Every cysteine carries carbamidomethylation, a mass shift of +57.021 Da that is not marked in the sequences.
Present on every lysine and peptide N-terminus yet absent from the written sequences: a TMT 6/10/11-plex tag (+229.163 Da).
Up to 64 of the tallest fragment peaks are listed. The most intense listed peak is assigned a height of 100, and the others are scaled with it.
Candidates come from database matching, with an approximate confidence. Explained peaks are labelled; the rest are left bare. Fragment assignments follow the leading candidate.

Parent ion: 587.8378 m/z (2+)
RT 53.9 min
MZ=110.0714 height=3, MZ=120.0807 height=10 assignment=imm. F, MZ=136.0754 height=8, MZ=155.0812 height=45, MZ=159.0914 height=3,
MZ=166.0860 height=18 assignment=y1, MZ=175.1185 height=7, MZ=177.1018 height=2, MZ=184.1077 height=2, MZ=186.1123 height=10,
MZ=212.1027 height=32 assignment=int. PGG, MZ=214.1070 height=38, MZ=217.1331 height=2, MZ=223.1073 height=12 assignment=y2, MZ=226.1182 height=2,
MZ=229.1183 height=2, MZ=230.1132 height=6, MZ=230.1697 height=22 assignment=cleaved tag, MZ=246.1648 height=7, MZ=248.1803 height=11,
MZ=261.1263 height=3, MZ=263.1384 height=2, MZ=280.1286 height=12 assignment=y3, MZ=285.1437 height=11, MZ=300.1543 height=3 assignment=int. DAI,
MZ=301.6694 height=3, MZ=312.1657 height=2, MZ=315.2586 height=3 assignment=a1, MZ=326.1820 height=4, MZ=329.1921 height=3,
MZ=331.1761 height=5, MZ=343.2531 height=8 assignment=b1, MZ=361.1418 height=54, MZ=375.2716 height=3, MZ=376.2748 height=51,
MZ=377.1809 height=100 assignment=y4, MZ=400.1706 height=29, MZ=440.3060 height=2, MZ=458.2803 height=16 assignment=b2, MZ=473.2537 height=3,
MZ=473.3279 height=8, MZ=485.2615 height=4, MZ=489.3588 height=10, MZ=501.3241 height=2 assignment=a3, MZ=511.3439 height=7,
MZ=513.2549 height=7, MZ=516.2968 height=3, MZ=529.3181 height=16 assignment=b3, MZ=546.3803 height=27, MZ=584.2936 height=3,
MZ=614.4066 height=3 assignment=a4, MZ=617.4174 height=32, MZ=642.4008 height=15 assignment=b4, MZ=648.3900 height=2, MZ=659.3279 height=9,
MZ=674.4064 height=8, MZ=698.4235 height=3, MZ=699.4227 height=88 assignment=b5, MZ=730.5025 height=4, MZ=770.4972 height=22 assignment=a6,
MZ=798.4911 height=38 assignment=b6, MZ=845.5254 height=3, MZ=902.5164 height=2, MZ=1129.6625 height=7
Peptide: LDAIGVPGGF, very strong, 99%
Chemical formula: C52[13C]4H88N11[15N]O15
Calculated monoisotopic mass: 1173.6597 Da
Share of listed intensity explained: 47%
Backbone bonds with an ion: 9 of 9
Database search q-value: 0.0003
Order not fixed by the main ion series: none

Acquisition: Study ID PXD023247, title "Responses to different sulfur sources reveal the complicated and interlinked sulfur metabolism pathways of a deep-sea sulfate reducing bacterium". The sample was sourced from Oceanidesulfovibrio marinus. The digest was prepared with trypsin. Fragmentation was carried out by HCD, with Q Exactive Plus as the instrument.